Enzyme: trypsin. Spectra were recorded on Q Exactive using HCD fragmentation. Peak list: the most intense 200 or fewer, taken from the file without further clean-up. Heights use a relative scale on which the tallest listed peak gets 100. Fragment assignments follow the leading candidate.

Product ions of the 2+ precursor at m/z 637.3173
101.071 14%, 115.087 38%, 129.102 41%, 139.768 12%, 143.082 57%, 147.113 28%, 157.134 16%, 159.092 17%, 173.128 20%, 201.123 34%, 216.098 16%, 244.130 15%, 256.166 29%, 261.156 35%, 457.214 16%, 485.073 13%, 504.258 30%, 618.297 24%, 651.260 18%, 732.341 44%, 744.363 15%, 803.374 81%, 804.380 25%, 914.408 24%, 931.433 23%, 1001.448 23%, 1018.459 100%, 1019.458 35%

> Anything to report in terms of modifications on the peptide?
No, nothing to report.

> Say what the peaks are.
147.113 is y1; 261.156 is y2; 504.258 is y4; 618.297 is y5; 732.341 is y6; 803.374 is y7; 931.433 is y8; 1018.459 is y9; 143.082 is b2; 256.166 is b3; 129.102 is y1-H2O; 244.130 is y2-NH3; 914.408 is y8-NH3; 1001.448 is y9-NH3; 115.087 is a2; 173.128 is internal-LS-CO; 201.123 is internal-LS; 216.098 is internal-SQ; 101.071 is Imm-Q; 159.092 is Imm-W; 804.380 is y7 isotope; 1019.458 is y9 isotope

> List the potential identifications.
AALSQANNGWNK (99%)